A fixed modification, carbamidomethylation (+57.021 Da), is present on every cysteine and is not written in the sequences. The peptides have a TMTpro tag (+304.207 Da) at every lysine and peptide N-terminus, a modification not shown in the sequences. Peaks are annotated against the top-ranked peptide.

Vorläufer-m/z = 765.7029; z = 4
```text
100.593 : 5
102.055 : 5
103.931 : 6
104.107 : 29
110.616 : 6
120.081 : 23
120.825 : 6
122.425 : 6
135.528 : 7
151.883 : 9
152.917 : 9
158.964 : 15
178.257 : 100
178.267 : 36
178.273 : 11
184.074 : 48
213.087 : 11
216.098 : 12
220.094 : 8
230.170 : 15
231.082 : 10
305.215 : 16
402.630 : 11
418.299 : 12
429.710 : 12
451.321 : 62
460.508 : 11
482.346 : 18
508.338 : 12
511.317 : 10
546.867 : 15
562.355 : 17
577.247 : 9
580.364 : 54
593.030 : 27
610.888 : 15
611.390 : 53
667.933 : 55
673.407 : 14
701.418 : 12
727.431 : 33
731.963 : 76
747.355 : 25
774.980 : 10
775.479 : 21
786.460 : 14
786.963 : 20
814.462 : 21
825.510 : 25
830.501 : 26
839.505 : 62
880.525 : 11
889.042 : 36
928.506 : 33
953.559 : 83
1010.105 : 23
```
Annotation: 451.321: y1 +K, 580.364: y2 +E, 727.431: y3 +F, 814.462: y4 +S, 928.506: y5 +N, 418.299: b1 +L, 482.346: b3 2+ +IK, 546.867: b4 2+ +E, 611.390: b5 2+ +E, 667.933: b6 2+ +L, 731.963: b7 2+ +Q, 775.479: b8 2+ +S, 839.505: b9 2+ +Q, 889.042: b10 2+ +V, 953.559: b11 2+ +E, 1010.105: b12 2+ +L, 562.355: y2-H2O, 830.501: b9-H2O 2+, 880.525: b10-NH3 2+, 216.098: internal-QS, 102.055: immonium E, 120.081: immonium F, 305.215: whole tag
ID: LIKEELQSQVELLNSFEK
Probability: 99%
PTMs: only the fixed ones
Molecular formula: C120[13C]21H234N26[15N]6O41
Theoretical neutral mass: 3058.7736 Da
Precursor error: +2.9 ppm
Explained intensity: 58%
Cleavages seen: 16 of 17
Order not fixed by the main ion series: I2-K3

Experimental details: Sample source (organism): Mus musculus. Sample conditions: material: heart. The protein sample was treated with trypsin for digestion. Data were collected with HCD fragmentation on Orbitrap Fusion Lumos.